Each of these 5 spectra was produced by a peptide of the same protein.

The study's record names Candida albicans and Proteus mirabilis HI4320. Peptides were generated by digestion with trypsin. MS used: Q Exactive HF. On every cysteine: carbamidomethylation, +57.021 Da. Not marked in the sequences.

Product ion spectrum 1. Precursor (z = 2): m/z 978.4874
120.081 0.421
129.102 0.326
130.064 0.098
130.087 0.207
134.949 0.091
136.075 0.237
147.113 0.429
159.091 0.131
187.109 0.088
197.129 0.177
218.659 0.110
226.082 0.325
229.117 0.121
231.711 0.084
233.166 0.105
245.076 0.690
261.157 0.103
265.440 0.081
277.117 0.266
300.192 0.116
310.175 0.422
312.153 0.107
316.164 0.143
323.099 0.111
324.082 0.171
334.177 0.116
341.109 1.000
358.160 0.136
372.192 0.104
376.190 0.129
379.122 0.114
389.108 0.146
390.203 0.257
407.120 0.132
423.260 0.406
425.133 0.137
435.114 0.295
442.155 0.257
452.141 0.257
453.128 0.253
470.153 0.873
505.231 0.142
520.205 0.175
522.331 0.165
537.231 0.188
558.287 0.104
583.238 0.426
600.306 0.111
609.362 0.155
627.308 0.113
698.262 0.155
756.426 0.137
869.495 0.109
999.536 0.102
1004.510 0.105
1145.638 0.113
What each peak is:
- y1 +K, 147.113
- y2 +Y, 310.175
- y3 +L, 423.260
- y4 +V, 522.331
- y5 +S, 609.362
- y6 +F, 756.426
- y9 +FEL, 1145.638
- b2 +[Gln->pyro-Glu]-QN, 226.082
- b3 +D, 341.109
- b4 +E, 470.153
- b5 +I, 583.238
- b6 +D, 698.262
- y1-H2O, 129.102
- y1-NH3, 130.087
- b3-H2O, 323.099
- b3-NH3, 324.082
- b4-H2O, 452.141
- b4-NH3, 453.128
- a4, 442.155
- internal SV, 187.109
- internal ID, 229.117
- internal DE, 245.076
- internal FE, 277.117
- internal SVL, 300.192
- internal FSV-H2O, 316.164
- internal FSV, 334.177
- internal DEI, 358.160
- internal LFE-H2O, 372.192
- internal DLF, 376.190
- internal LFE, 390.203
- internal DLFE, 505.231
- immonium F, 120.081
- immonium Y, 136.075
Plausible peptides: {"[Gln->pyro-Glu]-QNDEIDLFELFSVLYK": "very high, 99%"}

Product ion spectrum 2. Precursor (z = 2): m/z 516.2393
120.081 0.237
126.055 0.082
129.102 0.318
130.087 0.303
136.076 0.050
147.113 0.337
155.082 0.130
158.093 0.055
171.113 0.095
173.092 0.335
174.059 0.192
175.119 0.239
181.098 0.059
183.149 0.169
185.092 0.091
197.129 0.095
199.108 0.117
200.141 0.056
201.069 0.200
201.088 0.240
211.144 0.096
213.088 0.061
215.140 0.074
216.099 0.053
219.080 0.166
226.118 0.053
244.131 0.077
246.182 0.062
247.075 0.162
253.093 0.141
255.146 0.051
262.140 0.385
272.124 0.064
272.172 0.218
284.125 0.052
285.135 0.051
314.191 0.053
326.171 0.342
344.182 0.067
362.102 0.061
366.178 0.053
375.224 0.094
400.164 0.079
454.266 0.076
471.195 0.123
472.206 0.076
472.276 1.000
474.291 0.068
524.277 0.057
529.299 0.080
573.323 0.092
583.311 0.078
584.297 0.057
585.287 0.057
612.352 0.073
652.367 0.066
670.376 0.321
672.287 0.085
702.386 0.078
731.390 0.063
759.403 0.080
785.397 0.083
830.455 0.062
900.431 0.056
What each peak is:
- y1 +K, 147.113
- y2 +D, 262.140
- y3 +L, 375.224
- y4 +P, 472.276
- y5 +T, 573.323
- y6 +P, 670.376
- y7 +D, 785.397
- y8 +D, 900.431
- b2 +MD, 247.075
- b3 +D, 362.102
- y1-H2O, 129.102
- y1-NH3, 130.087
- y2-H2O, 244.131
- y4-H2O, 454.266
- y6-H2O, 652.367
- a2, 219.080
- internal PLD, 326.171
Plausible peptides: {"MDDPTPLDK": "very high, 99%"}

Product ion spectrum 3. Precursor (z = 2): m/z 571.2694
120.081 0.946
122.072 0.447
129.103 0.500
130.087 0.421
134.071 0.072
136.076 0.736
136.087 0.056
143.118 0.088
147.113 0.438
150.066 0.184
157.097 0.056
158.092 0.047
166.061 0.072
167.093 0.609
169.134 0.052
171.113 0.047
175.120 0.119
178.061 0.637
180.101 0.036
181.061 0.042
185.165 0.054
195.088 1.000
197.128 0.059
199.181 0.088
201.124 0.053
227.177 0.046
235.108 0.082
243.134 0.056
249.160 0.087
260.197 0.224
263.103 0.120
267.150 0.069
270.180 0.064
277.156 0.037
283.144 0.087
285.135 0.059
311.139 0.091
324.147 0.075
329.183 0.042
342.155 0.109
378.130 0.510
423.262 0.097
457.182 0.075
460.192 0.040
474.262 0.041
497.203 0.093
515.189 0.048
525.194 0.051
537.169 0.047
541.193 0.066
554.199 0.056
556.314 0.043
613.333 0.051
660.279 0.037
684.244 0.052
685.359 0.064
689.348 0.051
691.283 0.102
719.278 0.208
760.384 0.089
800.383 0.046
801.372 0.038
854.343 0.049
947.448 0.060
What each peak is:
- y1 +K, 147.113
- y2 +L, 260.197
- y3 +Y, 423.262
- y5 +DF, 685.359
- y6 +D, 800.383
- y7 +F, 947.448
- b2 +GH, 195.088
- b3 +F, 342.155
- b4 +D, 457.182
- b6 +DF, 719.278
- y1-H2O, 129.103
- y1-NH3, 130.087
- y4-NH3++, 277.156
- b3-H2O, 324.147
- b5-H2O, 554.199
- a2, 167.093
- a6, 691.283
- internal FD-CO, 235.108
- internal FD, 263.103
- internal FY-CO, 283.144
- internal HF, 285.135
- internal FY, 311.139
- internal FDD, 378.130
- internal HFDD, 515.189
- internal DDFY, 541.193
- immonium F, 120.081
- immonium Y, 136.076
Plausible peptides: {"GHFDDFYLK": "very high, 99%"}

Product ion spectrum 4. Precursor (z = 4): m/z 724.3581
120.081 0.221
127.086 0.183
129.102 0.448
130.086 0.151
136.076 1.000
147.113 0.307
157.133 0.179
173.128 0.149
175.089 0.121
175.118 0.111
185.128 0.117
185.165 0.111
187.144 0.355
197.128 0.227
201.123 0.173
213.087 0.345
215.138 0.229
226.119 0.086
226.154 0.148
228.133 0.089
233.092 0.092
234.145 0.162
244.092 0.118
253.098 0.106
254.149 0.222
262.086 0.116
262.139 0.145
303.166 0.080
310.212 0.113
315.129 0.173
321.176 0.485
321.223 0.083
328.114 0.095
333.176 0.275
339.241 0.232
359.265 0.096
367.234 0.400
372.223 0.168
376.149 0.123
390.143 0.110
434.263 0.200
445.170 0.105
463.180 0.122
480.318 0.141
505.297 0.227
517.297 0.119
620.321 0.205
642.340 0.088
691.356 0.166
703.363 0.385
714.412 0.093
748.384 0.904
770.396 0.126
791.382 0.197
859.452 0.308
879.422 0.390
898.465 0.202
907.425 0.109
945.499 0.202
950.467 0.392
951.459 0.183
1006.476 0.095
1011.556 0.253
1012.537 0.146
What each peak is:
- y1 +K, 147.113
- y2 +S, 234.145
- y3 +S, 321.176
- y4 +L, 434.263
- y5 +A, 505.297
- y6 +D, 620.321
- y7 +A, 691.356
- y8 +G, 748.384
- y9 +M, 879.422
- y10 +A, 950.467
- b2 +KP, 226.154
- b3 +I, 339.241
- b6 +SSE, 642.340
- b8 +GA, 770.396
- b9 +Q, 898.465
- b10 +I, 1011.556
- b15++, 791.382
- y1-H2O, 129.102
- y1-NH3, 130.086
- y3-H2O, 303.166
- b3-H2O, 321.223
- b17-H2O++, 907.425
- internal IA-CO, 157.133
- internal IS-CO, 173.128
- internal IA, 185.128
- internal IS, 201.123
- internal DP, 213.087
- internal GAD, 244.092
- internal GADA, 315.129
- internal DDP, 328.114
- internal PDY, 376.149
- internal PDYS, 463.180
- immonium Y, 136.076
Plausible peptides: {"KPISSEGAQIKDDPDYSIAMGADALSSK": "very high, 99%"}

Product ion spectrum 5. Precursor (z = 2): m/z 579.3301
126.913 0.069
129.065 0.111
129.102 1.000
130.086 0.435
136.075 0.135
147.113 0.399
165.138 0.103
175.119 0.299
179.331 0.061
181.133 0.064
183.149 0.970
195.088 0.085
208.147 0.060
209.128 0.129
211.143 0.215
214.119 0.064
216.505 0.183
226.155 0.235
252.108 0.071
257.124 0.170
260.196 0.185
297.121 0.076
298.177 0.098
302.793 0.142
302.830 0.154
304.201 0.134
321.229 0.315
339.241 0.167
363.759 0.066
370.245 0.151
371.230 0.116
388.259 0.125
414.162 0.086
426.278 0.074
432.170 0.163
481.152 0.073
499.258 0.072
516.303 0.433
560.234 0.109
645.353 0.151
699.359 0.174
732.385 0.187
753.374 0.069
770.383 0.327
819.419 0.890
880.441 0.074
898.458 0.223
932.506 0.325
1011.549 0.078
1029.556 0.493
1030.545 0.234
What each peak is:
- y1 +K, 147.113
- y2 +I, 260.196
- y3 +Q, 388.259
- y6 +EGA, 645.353
- y7 +S, 732.385
- y8 +S, 819.419
- y9 +I, 932.506
- y10 +P, 1029.556
- b2 +KP, 226.155
- b3 +I, 339.241
- b4 +S, 426.278
- b7 +SEG, 699.359
- b9 +AQ, 898.458
- b10 +I, 1011.549
- y1-H2O, 129.102
- y1-NH3, 130.086
- y3-H2O, 370.245
- y3-NH3, 371.230
- b2-H2O, 208.147
- b2-NH3, 209.128
- b3-H2O, 321.229
- b8-NH3, 753.374
- b9-H2O, 880.441
- internal GA, 129.065
- internal PI-CO, 183.149
- internal PI, 211.143
- internal GAQ, 257.124
- internal PIS, 298.177
Plausible peptides: {"KPISSEGAQIK": "very high, 99%"}

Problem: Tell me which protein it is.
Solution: O-antigen chain length determinant (wzz, B4F1Q0, Proteus mirabilis).

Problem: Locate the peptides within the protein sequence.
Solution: GHFDDFYLK (16-24), QNDEIDLFELFSVLYK (25-40), MDDPTPLDK (136-144), KPISSEGAQIK (256-266), KPISSEGAQIKDDPDYSIAMGADALSSK (256-283).

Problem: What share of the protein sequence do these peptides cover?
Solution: 17%, that is 62 of 372 residues.